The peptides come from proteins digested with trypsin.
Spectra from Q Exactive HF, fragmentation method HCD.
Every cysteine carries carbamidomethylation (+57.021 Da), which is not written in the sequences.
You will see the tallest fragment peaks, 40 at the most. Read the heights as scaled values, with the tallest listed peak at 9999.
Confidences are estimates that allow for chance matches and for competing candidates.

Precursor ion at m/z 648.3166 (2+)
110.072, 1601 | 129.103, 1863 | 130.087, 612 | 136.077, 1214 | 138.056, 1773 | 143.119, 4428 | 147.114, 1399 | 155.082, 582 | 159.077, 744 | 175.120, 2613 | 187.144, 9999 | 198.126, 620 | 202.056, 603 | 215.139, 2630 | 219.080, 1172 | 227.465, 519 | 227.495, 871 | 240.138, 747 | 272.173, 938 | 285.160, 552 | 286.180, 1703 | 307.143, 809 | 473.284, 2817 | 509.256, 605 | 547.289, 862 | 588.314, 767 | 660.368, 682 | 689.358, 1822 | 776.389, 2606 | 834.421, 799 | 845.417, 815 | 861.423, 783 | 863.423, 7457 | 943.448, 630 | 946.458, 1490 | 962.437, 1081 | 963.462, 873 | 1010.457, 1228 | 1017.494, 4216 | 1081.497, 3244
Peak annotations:
y1 175.120
a2 187.144
b2 215.139
int(AM[Oxidation]) 219.080
b3 286.180
y4 473.284
y5 588.314
y6 689.358
y7 776.389
y8-H2O 845.417
y8 863.423
y9-CH4SO 946.458
y9 1010.457
y10-CH4SO 1017.494
y10 1081.497
Candidate: TIAM[Oxidation]SSTDGLQR
Probability correct: 99%
Modifications: oxidation on M4 | Calculated monoisotopic mass: 1294.6187 Da | Backbone bonds with an ion: 8 of 11 | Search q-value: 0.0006 | Precursor neutral mass: 1294.619 Da | Residues whose order the peaks leave open: T1-I2, G9-Q11